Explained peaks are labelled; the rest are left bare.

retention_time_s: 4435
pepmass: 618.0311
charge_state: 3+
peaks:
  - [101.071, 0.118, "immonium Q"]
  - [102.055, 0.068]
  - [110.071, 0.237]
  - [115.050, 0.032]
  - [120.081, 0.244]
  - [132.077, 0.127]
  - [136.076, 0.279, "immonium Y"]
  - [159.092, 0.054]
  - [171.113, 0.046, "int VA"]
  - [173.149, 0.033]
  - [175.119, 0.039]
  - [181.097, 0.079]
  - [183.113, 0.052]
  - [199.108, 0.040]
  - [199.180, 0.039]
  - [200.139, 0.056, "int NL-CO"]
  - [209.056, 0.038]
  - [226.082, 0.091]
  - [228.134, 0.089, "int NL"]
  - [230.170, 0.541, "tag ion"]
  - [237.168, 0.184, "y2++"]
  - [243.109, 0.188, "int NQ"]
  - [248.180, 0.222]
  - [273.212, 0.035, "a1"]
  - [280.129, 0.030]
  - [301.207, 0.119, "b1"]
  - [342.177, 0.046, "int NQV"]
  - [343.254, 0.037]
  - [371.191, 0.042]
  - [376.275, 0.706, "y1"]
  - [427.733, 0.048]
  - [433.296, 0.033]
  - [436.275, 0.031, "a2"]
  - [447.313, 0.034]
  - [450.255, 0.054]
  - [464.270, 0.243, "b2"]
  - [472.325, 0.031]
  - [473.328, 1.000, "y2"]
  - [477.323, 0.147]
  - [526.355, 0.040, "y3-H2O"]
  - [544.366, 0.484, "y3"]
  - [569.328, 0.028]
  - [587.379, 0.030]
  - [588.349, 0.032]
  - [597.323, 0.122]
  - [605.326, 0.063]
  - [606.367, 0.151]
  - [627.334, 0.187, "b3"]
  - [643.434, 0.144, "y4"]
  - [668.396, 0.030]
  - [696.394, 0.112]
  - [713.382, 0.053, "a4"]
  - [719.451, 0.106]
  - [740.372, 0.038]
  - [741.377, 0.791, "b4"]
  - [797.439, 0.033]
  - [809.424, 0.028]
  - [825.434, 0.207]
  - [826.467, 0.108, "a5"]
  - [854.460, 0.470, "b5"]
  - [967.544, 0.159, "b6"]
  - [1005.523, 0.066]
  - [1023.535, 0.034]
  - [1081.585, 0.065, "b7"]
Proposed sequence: [+229.1629]-AYYNLLNQVAPK[+229.1629]
Match confidence: very high, 99%
Next best: -
Theoretical neutral mass: 1851.0660 Da | Share of listed intensity explained: 68% | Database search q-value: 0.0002 | Precursor neutral mass: 1851.071 Da | Stretches of unproven order: none

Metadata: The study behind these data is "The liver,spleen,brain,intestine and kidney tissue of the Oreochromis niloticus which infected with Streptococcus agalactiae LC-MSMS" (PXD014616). The biological material was derived from Oreochromis niloticus niloticus. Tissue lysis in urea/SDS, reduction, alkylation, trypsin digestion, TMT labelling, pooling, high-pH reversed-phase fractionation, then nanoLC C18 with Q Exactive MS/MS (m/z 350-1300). Conditions of this sample: fraction: 10. Enzyme: trypsin. The instrument in this experiment was Q Exactive; ions were fragmented by HCD.